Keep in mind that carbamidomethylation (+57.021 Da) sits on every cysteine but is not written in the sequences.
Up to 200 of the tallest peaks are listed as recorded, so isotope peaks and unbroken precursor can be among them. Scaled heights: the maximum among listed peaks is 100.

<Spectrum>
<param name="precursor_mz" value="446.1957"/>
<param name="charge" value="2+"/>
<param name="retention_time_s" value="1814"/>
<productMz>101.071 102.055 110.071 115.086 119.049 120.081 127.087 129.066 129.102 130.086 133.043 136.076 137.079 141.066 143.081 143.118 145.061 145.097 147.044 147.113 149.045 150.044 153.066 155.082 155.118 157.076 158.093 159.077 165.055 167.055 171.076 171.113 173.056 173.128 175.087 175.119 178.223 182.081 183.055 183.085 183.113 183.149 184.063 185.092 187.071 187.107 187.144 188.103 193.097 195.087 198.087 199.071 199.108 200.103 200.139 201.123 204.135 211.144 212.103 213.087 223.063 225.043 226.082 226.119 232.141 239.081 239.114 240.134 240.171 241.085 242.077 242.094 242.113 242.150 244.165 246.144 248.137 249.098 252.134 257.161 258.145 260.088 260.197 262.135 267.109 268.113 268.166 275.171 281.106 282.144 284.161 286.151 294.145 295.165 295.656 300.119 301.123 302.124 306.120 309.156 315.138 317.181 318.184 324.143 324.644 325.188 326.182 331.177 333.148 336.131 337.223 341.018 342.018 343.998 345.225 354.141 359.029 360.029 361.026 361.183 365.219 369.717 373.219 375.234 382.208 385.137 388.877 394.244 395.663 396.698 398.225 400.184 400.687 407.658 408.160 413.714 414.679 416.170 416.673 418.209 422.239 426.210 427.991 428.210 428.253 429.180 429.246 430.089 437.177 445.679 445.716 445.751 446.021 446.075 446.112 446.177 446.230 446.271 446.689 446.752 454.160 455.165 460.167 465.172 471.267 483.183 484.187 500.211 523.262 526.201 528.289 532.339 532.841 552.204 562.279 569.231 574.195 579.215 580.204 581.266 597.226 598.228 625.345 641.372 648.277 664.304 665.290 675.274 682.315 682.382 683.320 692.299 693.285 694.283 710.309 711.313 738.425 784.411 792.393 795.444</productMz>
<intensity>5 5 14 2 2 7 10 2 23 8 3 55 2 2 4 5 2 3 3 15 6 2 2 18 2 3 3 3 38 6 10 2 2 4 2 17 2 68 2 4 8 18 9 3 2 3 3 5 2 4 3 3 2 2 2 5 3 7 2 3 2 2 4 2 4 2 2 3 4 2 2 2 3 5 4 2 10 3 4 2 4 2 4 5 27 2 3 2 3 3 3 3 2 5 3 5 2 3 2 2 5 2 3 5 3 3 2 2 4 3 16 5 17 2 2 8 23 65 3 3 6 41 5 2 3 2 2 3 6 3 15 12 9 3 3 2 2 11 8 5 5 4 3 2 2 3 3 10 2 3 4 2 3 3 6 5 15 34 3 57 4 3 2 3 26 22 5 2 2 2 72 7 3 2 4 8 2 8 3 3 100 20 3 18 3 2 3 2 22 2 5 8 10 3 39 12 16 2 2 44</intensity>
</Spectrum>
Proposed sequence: HESENLY
Conf.: fairly confident, 95%
Chemical formula: C38H54N10O15; Mass error: -0.2 ppm; Matched intensity: 29%; Bond coverage: 5 of 6; Protein: Collagen alpha-2(VI) chain (COL6A2, P12110); Measured neutral mass: 890.377 Da; Order not shown by the fragments: H1-E2
Labelled peaks: 597.23 -> b5 | 182.08 -> y1 | 136.08 -> imm. Y | 710.31 -> b6 | 267.11 -> b2 | 483.18 -> b4 | 682.32 -> a6 | 598.23 -> b5 M+1 | 110.07 -> imm. H | 711.31 -> b6 M+1 | 693.29 -> b6-NH3 | 569.23 -> a5 | 354.14 -> b3 | 579.22 -> b5-H2O | 692.30 -> b6-H2O | 484.19 -> b4 M+1 | 295.17 -> y2 | 683.32 -> a6 M+1 | 102.06 -> imm. E | 183.09 -> y1 M+1 | 580.20 -> b5-NH3 | 249.10 -> b2-H2O | 465.17 -> b4-H2O | 336.13 -> b3-H2O | 694.28 -> b6-NH3 M+1 | 137.08 -> imm. Y M+1 | 460.17 -> internal-ESEN | 239.11 -> a2 | 242.09 -> b4++ | 268.11 -> b2 M+1

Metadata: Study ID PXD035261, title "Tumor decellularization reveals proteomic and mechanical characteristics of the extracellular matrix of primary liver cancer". Sample source (organism): Homo sapiens. The digesting enzyme was trypsin. MS2 spectra: HCD, acquired on Orbitrap Fusion Lumos.